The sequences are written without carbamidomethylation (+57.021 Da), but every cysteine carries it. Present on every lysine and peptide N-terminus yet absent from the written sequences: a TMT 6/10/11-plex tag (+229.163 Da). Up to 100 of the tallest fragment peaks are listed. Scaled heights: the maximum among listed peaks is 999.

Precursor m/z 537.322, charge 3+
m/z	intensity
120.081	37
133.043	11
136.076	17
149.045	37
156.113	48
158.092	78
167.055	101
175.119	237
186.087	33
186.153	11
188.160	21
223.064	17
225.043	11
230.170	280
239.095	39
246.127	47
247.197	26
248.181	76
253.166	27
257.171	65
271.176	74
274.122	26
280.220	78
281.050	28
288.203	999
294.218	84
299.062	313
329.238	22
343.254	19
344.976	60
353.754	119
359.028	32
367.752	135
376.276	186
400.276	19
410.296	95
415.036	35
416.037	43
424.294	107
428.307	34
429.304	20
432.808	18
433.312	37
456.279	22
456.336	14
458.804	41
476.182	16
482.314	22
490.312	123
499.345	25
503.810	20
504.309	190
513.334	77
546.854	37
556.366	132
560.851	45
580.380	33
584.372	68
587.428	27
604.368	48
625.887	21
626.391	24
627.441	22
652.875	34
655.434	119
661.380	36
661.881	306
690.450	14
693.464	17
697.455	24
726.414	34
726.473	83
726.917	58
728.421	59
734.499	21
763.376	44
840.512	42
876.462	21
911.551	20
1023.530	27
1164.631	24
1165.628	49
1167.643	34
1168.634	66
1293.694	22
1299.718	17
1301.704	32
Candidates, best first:
#1 KFICISDLR [99%]
Molecular formula: C67[13C]8H126N16[15N]2O18S
Monoisotopic mass: 1608.9427 Da
Matched intensity: 48%
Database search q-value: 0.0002
Species: Homo sapiens
Precursor neutral mass: 1608.944 Da
Order taken from the database: none
Matched peaks: 120.081 = imm. F, 133.043 = imm. C(cam), 158.092 = y1-NH3, 175.119 = y1, 230.170 = cleaved tag, 246.127 = internal IC-CO, 271.176 = y2-NH3, 274.122 = internal IC, 288.203 = y2, 294.218 = b1^2, 367.752 = b2^2, 424.294 = b3^2, 476.182 = internal CISD, 504.309 = b4^2, 560.851 = b5^2, 587.428 = b1, 604.368 = b6^2, 652.875 = b7-H2O^2, 661.881 = b7^2, 734.499 = b2, 763.376 = y6, 876.462 = y7, 1023.530 = y8
Likely also present: VVAGVANALAHK (3+, m/z 536.67): 376.276 = y1, 428.307 = b2, 499.345 = b3, 513.334 = y2, 556.366 = b4, 584.372 = y3, 655.434 = b5, 697.455 = y4, 726.473 = b6, 840.512 = b7, 911.551 = b8

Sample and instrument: The sample is from Homo sapiens. Conditions of this sample: material: lung tissue; clinical group: never-smoker lung adenocarcinoma without EGFR or ALK alteration; extract: tryptic peptides, high-pH reversed-phase fraction, global proteome; fraction: 3. The peptides result from digestion with trypsin. Instrument and fragmentation method: Q Exactive, HCD.